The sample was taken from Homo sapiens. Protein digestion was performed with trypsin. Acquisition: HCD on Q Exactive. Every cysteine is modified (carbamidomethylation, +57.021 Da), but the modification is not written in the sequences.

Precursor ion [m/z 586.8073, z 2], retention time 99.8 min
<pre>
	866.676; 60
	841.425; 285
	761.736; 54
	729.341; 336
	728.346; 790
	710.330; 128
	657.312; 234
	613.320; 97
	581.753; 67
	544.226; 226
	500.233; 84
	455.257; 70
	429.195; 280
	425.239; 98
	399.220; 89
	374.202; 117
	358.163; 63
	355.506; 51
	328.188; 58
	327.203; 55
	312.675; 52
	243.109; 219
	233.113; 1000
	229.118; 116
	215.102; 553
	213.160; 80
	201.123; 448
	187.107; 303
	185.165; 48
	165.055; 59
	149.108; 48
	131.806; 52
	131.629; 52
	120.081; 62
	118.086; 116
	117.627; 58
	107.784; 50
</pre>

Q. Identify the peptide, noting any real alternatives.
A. DLADELALVDV
Certainty: firm, 99%

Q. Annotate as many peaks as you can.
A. 118.09 [y1], 185.17 [internal LV-CO], 201.12 [a2], 213.16 [internal LV], 215.10 [y2-H2O], 229.12 [b2], 233.11 [y2], 328.19 [internal LVD], 358.16 [internal DEL], 429.20 [internal LADE], 544.23 [b5], 657.31 [b6], 710.33 [b7-H2O], 728.35 [b7], 841.43 [b8]

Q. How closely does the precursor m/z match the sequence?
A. Using the theoretical m/z of 586.8059, one obtains an error of +2.4 ppm.

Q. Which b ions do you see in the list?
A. b2, b5, b6, b7 and b8.

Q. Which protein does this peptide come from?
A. L-lactate dehydrogenase C chain (LDHC, P07864), residues 43 to 53; it is shared, with other genes numbering 1.

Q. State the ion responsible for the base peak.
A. m/z 233.113 is y2: the last 2 residues (DV), charge 1+.